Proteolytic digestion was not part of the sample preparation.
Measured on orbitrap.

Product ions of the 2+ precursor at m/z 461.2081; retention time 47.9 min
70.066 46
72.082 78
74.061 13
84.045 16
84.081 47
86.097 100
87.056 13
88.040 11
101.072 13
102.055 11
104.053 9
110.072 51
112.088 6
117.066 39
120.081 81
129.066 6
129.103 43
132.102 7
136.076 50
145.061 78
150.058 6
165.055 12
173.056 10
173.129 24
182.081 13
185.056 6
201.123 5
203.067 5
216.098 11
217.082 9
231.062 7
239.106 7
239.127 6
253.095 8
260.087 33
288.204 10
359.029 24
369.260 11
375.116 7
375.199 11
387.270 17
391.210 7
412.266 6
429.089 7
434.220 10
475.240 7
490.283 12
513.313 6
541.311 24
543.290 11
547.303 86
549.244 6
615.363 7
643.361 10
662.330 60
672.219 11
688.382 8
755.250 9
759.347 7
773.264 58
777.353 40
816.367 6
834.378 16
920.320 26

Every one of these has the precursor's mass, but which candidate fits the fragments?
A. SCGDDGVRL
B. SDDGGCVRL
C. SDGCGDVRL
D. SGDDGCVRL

The answer is D.

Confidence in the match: 0.99
Fragment annotation:
72.082: Imm-V
86.097: Imm-L/I
88.040: Imm-D
112.088: Imm-R-NH3
117.066: a2
132.102: y1
145.061: b2
173.056: internal GD
203.067: internal DD-CO
231.062: internal DD
260.087: b3
288.204: y2
369.260: y3-H2O
375.116: b4
387.270: y3
490.283: y4
547.303: y5
662.330: y6
759.347: y7-H2O
777.353: y7
816.367: y8-H2O
834.378: y8